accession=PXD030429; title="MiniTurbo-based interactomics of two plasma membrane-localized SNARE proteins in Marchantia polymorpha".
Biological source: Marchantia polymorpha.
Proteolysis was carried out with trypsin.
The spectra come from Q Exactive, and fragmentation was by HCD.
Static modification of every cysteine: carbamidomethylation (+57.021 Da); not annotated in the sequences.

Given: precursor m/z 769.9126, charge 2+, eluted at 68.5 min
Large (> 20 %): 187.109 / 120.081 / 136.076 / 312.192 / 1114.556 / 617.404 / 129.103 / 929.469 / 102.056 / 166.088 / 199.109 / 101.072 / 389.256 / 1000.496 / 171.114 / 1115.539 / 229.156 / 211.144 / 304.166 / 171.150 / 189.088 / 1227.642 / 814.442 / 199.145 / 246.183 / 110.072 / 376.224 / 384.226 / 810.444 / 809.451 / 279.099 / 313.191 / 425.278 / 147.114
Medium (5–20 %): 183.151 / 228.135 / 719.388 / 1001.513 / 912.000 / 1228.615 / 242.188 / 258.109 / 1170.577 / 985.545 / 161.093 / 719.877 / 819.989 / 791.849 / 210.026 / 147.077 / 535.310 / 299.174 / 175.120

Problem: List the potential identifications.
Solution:
1. TPLLNADLEAQTPR - 99%

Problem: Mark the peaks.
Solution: {"101.072": "immonium Q", "102.056": "immonium E", "171.114": "a2", "175.120": "y1", "199.109": "b2", "299.174": "internal LNA", "312.192": "b3", "425.278": "b4", "719.388": "y13++", "814.442": "y7", "929.469": "y8", "1000.496": "y9", "1114.556": "y10", "1227.642": "y11"}

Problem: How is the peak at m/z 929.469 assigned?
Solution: That's y8 at m/z 929.469, in other words the last 8 residues (DLEAQTPR), charge 1+.

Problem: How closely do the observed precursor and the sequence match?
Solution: Calculated m/z: 769.9123; error: +0.4 ppm.

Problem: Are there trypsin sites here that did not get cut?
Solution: Zero missed sites.

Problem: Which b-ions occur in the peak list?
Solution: b2, b3 and b4.